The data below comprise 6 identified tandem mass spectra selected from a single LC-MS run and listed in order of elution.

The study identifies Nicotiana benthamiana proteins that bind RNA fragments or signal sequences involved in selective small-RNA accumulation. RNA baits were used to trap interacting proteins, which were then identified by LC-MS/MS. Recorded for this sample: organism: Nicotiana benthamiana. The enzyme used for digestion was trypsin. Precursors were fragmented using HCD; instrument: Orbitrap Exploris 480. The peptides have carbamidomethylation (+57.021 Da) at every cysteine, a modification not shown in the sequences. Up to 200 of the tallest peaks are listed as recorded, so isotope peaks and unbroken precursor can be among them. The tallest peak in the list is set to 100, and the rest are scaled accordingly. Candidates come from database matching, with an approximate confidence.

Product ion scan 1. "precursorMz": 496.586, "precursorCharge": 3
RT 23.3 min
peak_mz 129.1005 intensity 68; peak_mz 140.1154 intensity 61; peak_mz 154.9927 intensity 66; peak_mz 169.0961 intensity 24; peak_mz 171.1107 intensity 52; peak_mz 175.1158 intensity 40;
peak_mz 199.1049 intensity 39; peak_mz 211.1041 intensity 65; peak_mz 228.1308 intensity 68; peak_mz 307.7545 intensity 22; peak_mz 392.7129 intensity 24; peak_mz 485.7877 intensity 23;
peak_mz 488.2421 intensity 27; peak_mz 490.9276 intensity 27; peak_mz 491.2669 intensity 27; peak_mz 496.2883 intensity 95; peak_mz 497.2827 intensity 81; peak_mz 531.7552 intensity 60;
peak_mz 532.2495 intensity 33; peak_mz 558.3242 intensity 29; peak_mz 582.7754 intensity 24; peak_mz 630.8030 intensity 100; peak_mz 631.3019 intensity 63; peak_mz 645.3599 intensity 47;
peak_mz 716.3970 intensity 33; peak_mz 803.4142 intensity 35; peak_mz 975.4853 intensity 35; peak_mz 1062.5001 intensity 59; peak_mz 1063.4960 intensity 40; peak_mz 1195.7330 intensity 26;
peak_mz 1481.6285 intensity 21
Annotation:
175.1158	y1 +R
558.3242	y5
645.3599	y6 +S
716.3970	y7 +A
803.4142	y8 +S
975.4853	y10 +GD
488.2421	y10 2+
1062.5001	y11 +S
531.7552	y11 2+
630.8030	y13 2+ +PT
228.1308	b2 +VQ
211.1041	b2-NH3
171.1107	int(PT-CO)
199.1049	int(PT)
631.3019	y13 2+ iso1
1063.4960	y11 iso1
Suggested sequence: VQPTSGDSASSAKPR
Conf.: strong
Alternative assignments: none
Theoretical neutral mass: 1486.7376 Da
Share of listed intensity explained: 56%
Observed mass: 1486.736 Da

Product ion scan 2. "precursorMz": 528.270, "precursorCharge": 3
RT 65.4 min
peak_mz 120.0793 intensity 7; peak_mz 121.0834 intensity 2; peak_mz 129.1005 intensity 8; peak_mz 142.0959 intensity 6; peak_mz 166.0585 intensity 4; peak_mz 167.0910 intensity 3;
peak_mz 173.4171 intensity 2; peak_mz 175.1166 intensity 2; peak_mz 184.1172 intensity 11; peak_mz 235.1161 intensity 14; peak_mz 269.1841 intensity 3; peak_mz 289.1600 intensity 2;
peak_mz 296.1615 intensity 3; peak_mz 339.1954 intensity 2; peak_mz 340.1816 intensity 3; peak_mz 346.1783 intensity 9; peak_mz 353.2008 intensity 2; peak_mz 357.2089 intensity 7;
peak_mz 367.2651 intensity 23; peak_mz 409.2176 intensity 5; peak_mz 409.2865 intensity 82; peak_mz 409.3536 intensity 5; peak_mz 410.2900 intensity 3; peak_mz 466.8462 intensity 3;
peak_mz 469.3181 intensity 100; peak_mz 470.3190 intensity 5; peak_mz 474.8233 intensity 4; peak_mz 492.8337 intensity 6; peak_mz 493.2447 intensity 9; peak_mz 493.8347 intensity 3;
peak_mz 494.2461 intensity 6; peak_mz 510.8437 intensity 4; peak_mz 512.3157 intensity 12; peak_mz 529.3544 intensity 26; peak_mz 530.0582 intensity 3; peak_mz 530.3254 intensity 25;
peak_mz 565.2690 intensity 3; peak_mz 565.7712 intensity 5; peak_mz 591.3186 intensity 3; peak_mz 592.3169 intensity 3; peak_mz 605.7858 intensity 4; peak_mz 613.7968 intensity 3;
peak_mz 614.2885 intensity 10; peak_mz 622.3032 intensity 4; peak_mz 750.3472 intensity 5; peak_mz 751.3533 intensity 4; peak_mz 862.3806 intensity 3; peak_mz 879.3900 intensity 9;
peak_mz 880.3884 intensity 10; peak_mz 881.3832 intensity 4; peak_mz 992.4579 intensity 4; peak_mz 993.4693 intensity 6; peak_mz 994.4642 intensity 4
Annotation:
175.1166	y1 +R
289.1600	y3 +GG
346.1783	y4 +G
493.2447	y5 +F
750.3472	y7 +EQ
879.3900	y8 +E
992.4579	y9 +I
565.2690	y10 2+ +H
613.7968	y11 2+ +P
357.2089	b3 +KLD
591.3186	b5 +PH
296.1615	b5 2+
862.3806	y8-NH3
339.1954	b3-H2O
340.1816	b3-NH3
120.0793	immonium F
494.2461	y5 iso1
592.3169	b5 iso1
751.3533	y7 iso1
880.3884	y8 iso1
Suggested sequence: KLDPHIEEQFGGGR
Conf.: very strong
Alternative assignments: none
Theoretical neutral mass: 1581.7900 Da
Share of listed intensity explained: 19%
Observed mass: 1581.788 Da

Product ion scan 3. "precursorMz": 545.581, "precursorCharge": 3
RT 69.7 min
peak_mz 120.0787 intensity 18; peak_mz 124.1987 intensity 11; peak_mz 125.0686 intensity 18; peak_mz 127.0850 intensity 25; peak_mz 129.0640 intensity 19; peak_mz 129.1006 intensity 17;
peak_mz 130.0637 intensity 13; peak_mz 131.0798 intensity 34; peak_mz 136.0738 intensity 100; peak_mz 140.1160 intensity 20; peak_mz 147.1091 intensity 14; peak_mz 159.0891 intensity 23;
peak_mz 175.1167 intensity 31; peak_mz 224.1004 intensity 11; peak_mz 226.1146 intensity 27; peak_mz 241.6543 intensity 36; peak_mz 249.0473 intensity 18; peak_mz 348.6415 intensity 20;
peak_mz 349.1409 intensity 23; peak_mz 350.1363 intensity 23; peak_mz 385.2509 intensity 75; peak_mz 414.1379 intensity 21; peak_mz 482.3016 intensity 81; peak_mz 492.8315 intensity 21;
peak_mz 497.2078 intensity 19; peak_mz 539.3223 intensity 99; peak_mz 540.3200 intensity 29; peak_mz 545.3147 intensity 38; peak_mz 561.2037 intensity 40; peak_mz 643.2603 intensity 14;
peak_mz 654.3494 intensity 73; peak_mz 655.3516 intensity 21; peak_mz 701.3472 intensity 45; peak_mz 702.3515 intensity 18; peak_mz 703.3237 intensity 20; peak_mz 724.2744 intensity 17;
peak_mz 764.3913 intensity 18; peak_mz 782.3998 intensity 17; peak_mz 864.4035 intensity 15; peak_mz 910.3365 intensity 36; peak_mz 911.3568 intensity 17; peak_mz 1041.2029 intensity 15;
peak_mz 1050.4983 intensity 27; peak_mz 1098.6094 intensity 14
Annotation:
175.1167	y1 +R
385.2509	y3 +PL
482.3016	y4 +P
241.6543	y4 2+
539.3223	y5 +G
654.3494	y6 +D
782.3998	y8 +GA
414.1379	b3 +M(+15.99)EH
561.2037	b4 +F
910.3365	b7 +YEG
764.3913	y8-H2O
497.2078	b4-CH4SO
129.0640	int(GA)
120.0787	immonium F
136.0738	immonium Y
655.3516	y6 iso1
Suggested sequence: M(+15.99)EHFYEGADGPPLR
Conf.: very strong
Alternative assignments: none
Theoretical neutral mass: 1633.7195 Da
Share of listed intensity explained: 55%
Observed mass: 1633.721 Da

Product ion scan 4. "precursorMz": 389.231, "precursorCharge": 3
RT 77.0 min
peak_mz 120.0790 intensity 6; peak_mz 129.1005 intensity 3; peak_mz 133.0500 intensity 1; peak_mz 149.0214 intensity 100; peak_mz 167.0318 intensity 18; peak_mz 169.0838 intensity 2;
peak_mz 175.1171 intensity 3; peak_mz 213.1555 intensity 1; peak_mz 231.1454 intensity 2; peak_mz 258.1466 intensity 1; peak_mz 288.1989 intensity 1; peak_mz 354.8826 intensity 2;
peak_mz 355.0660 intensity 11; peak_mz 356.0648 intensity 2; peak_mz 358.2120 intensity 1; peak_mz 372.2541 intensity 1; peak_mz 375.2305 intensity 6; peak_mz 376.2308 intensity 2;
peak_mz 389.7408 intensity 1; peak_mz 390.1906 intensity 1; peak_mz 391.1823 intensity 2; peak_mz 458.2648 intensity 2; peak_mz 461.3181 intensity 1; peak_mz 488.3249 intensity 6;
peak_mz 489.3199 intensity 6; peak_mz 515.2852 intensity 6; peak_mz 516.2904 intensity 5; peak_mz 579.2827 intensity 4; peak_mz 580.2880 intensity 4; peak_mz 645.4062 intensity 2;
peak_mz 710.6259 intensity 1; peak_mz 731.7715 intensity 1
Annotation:
175.1171	y1 +R
288.1989	y2 +L
375.2305	y3 +S
579.2827	y5 +GM(+15.99)
488.3249	b4
458.2648	y4-CH4SO
515.2852	y5-CH4SO
120.0790	immonium F
376.2308	y3 iso1
Suggested sequence: KLVFVGM(+15.99)SLR
Conf.: strong
Alternative assignments: none
Theoretical neutral mass: 1164.6689 Da
Share of listed intensity explained: 18%
Observed mass: 1164.671 Da

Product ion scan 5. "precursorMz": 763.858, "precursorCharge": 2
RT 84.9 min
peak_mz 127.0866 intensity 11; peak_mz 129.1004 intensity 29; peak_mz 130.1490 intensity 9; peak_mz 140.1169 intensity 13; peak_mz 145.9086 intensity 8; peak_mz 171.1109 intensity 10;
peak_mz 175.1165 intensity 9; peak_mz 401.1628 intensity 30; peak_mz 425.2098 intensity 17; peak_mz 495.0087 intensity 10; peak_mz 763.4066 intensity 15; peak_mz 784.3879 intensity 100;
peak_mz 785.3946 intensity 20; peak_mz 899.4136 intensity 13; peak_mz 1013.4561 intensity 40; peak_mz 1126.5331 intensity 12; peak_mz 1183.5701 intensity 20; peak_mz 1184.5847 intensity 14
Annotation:
175.1165	y1 +R
425.2098	y3 +SY
784.3879	y6 +PYV
899.4136	y7 +D
1013.4561	y8 +N
1126.5331	y9 +I
1183.5701	y10 +G
401.1628	b4
171.1109	int(IG)
785.3946	y6 iso1
Suggested sequence: DDIGINDPYVSYR
Conf.: very strong
Alternative assignments: none
Theoretical neutral mass: 1525.7049 Da
Share of listed intensity explained: 71%
Observed mass: 1525.701 Da

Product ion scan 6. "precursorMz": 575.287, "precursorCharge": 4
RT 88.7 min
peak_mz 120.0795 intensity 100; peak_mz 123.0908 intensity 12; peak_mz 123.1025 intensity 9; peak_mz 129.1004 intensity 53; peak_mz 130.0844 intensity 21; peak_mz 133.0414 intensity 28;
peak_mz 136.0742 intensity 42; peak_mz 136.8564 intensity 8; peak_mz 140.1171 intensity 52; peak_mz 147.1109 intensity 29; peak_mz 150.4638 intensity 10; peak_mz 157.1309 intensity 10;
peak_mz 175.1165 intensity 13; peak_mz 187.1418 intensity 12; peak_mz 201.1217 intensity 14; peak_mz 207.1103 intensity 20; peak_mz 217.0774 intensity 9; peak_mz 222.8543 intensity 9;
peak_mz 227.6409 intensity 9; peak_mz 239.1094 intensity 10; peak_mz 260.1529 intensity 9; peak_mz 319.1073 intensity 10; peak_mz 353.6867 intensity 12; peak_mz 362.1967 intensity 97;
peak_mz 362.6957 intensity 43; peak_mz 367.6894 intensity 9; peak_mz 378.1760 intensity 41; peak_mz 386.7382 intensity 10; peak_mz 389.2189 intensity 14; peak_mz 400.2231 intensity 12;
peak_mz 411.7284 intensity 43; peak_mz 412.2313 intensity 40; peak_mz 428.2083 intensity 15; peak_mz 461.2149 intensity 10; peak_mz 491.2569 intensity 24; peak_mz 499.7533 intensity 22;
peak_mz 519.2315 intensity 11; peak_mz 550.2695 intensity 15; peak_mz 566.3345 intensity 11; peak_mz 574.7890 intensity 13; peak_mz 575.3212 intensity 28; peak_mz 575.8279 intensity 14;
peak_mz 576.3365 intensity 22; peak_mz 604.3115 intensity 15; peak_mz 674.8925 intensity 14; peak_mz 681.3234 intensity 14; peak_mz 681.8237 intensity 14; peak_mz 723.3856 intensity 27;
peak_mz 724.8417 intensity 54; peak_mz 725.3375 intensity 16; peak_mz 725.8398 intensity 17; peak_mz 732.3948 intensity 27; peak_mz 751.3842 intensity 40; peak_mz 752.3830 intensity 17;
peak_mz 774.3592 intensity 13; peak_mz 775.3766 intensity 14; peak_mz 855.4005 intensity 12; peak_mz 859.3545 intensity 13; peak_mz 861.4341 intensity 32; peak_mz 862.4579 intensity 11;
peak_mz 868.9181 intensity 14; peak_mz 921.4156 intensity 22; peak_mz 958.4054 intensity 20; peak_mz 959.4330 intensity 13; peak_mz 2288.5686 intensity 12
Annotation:
147.1109	y1 +K
378.1760	y3 +CA
491.2569	y4 +I
732.3948	y7 +AAV
861.4341	y8 +E
499.7533	y9 2+ +H
550.2695	y10 2+ +T
681.3234	y12 2+ +FD
724.8417	y13 2+ +S
774.3592	y14 2+ +V
400.2231	b3 +RKD
604.3115	b5 +FG
751.3842	b6 +F
129.1004	y1-H2O
130.0844	y1-NH3
201.1217	y2-NH3
367.6894	b6-NH3 2+
723.3856	a6
217.0774	int(DT)
239.1094	int(TH)
120.0795	immonium F
133.0414	immonium C(cam)
681.8237	y12 2+ iso1
725.3375	y13 2+ iso1
725.8398	y13 2+ iso2
752.3830	b6 iso1
Suggested sequence: RKDFGFVSFDTHEAAVICAK
Conf.: very strong
Alternative assignments: none
Theoretical neutral mass: 2297.1263 Da
Share of listed intensity explained: 47%
Observed mass: 2297.119 Da